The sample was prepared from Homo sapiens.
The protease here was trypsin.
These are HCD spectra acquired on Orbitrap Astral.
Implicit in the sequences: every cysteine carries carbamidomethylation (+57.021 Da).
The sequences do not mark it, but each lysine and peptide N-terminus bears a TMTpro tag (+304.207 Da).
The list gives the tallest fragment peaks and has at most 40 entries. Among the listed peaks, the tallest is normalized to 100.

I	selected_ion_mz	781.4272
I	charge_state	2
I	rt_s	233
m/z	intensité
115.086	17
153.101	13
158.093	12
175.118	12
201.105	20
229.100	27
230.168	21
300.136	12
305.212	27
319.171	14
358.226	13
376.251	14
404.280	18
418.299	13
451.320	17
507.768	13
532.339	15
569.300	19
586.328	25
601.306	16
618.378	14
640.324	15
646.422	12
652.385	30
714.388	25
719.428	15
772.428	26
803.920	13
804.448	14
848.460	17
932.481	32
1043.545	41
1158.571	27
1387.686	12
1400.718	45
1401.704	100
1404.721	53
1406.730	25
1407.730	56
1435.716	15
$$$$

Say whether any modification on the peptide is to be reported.
No, none.

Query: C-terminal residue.
That is arginine (R).

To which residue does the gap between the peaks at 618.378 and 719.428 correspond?
They sit 101.050 apart, and that matches threonine (T) (residue mass 101.048).

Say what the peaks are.
m/z 175.118: y1 +R
m/z 319.171: y3 +SG
m/z 586.328: y6 +PGL
m/z 714.388: y7 +Q
m/z 1043.545: y10 +VTE
m/z 1158.571: y11 +D
m/z 404.280: b1 +V
m/z 618.378: b3 +DV
m/z 719.428: b4 +T
m/z 848.460: b5 +E
m/z 158.093: y1-17
m/z 569.300: y6-17
m/z 772.428: p-18(2+)
m/z 305.212: tag ion

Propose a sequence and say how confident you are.
VDVTEQPGLSGR
Posterior probability: 0.99
Competing matches: none

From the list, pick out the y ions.
y1, y3, y6, y7, y10 and y11.

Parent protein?
Thioredoxin-related transmembrane protein 1 (TMX1, Q9H3N1), residues 83 to 94.

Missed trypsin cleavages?
No missed cleavages.